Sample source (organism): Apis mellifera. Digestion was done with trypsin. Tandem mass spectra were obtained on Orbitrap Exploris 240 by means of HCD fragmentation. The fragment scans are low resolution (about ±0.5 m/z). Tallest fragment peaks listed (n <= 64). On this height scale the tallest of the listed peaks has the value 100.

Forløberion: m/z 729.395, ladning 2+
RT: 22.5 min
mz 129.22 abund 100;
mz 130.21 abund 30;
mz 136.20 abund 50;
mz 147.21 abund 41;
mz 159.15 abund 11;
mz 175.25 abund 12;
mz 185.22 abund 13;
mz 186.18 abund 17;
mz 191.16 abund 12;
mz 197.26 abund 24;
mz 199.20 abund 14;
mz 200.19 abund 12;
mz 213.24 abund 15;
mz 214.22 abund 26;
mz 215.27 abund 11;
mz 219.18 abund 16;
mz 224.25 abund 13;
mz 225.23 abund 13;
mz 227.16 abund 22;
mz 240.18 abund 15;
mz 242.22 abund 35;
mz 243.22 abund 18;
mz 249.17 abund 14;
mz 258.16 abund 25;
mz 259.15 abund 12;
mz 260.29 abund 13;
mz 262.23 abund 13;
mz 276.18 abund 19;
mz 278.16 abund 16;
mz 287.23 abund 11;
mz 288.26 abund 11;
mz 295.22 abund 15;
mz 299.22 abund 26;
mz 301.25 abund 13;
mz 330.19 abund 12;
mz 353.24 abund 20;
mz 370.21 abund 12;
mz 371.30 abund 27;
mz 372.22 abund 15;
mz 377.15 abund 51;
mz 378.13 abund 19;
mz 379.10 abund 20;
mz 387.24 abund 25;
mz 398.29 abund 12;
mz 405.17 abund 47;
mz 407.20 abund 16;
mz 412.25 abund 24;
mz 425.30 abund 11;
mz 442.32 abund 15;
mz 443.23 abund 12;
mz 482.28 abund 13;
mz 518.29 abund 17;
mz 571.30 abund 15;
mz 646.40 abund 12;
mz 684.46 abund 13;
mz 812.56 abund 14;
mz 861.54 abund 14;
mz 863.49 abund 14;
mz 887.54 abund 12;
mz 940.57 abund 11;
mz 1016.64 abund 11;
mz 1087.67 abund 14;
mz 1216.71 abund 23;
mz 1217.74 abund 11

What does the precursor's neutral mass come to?
That works out to 1456.775 Da: (m/z − 1.00728) × 2.

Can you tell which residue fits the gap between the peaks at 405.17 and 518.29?
Spacing 113.12 -> leucine or isoleucine (L/I), residue mass 113.08.

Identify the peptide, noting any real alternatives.
KLEAELQQIEEK
Confidence in the match: very high

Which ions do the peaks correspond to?
147.21 (y1) | 276.18 (y2) | 405.17 (y3) | 518.29 (y4) | 646.40 (y5) | 887.54 (y7) | 1016.64 (y8) | 1087.67 (y9) | 1216.71 (y10) | 242.22 (b2) | 371.30 (b3) | 442.32 (b4) | 571.30 (b5) | 684.46 (b6) | 812.56 (b7) | 940.57 (b8) | 129.22 (y1-H2O) | 258.16 (y2-H2O) | 387.24 (y3-H2O) | 224.25 (b2-H2O) | 225.23 (b2-NH3) | 353.24 (b3-H2O) | 425.30 (b4-NH3) | 214.22 (a2) | 1217.74 (y10 13C)

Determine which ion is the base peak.
The ion observed at m/z 129.22 is y1-H2O. It represents the last residue (K), charge 1+ after loss of water.

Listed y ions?
y1, y2, y3, y4, y5, y7, y8, y9 and y10.